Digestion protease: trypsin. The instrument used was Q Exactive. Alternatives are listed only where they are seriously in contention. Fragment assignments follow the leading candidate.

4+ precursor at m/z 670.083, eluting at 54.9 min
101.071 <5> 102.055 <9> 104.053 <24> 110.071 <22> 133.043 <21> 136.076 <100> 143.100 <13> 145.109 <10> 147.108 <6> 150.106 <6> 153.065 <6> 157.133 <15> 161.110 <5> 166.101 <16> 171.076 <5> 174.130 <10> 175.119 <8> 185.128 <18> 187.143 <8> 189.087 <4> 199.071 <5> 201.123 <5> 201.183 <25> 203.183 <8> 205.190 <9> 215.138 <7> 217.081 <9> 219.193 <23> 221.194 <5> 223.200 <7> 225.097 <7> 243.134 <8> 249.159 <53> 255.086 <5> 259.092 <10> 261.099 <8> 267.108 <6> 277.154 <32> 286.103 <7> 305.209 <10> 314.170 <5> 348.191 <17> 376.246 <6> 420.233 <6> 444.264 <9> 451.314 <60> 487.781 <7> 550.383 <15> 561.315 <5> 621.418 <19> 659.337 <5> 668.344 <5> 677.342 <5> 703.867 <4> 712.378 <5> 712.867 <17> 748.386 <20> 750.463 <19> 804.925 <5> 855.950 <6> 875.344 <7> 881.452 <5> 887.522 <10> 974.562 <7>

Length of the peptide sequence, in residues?
Length: 21 residues.

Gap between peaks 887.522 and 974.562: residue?
Delta = 87.040; match: serine (S) (residue mass 87.032).

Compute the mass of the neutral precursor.
Neutral mass: 2676.303 Da; formula: (m/z − 1.00728) × 4.

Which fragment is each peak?
451.314 y1+ +K(+304.21), 550.383 y2+ +V, 621.418 y3+ +A, 750.463 y4+ +E, 887.522 y5+ +H, 444.264 y5++, 974.562 y6+ +S, 487.781 y6++, 561.315 y7++ +F, 712.867 y10++ +SSE, 748.386 y11++ +A, 804.925 y12++ +L, 277.154 b2+ +YL, 348.191 b3+ +A, 677.342 b6+ +LES, 703.867 y10-H2O++, 659.337 b6-H2O+, 249.159 a2+, 157.133 internal LA-CO, 185.128 internal LA, 187.143 internal TL-CO, 189.087 internal ES-CO, 199.071 internal ES-H2O, 215.138 internal TL, 217.081 internal ES, 225.097 internal SH, 243.134 internal LE, 267.108 internal HE, 314.170 internal ALE, 102.055 imm. E, 104.053 imm. M, 110.071 imm. H, 133.043 imm. C(cam), 136.076 imm. Y

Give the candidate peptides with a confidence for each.
YLALESMC(+57.02)TLASSEFSHEAVK(+304.21), probability 0.99

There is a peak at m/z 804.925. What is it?
m/z 804.925 is assigned as y12++, that is, the last 12 residues (LASSEFSHEAVK), charge 2+.

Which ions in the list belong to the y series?
y1, y2, y3, y4, y5, y6, y7, y10, y11 and y12.

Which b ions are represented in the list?
b2, b3 and b6.